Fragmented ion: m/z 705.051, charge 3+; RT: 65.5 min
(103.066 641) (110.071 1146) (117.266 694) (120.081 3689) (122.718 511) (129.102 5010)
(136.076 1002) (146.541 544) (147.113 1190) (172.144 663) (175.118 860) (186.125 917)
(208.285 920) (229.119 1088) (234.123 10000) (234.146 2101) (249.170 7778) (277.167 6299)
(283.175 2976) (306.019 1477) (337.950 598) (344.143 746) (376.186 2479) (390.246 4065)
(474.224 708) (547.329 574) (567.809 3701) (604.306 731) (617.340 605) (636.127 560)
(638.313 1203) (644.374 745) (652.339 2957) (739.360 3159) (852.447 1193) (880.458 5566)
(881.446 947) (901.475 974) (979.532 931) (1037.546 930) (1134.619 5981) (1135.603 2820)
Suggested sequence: (+26.02)-IHLFDIDVPGKITFQESK
Match probability: 0.85
Competing matches: nothing close
Modified residues: an acetaldehyde adduct on the N-terminus
Bonds covered: 11 of 17
Source protein: Omega-amidase NIT2 (NIT2, Q9NQR4)
Protein positions: 113-130
Assignments: {"a(2)+": 249.170, "b(2)+": 277.167, "y(10)+": 1134.619, "b(7)+": 880.458, "y(1)-H2O+": 129.102, "b(3)+": 390.246, "y(10)++": 567.809, "imm F": 120.081, "y(6)+": 739.360, "PGK internal": 283.175, "b(5)+": 652.339, "LFD internal": 376.186, "y(2)+": 234.146, "y(5)+": 638.313, "y(7)+": 852.447, "y(1)+": 147.113, "imm H": 110.071, "DI internal": 229.119, "b(8)+": 979.532, "y(9)+": 1037.546, "GK internal": 186.125, "DID internal": 344.143, "PGKITF internal": 644.374, "y(4)-NH3+": 474.224, "y(11)++": 617.340}

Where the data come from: Organism(s): Homo sapiens. Proteins were subjected to digestion with trypsin. Acquisition was done on Q Exactive HF.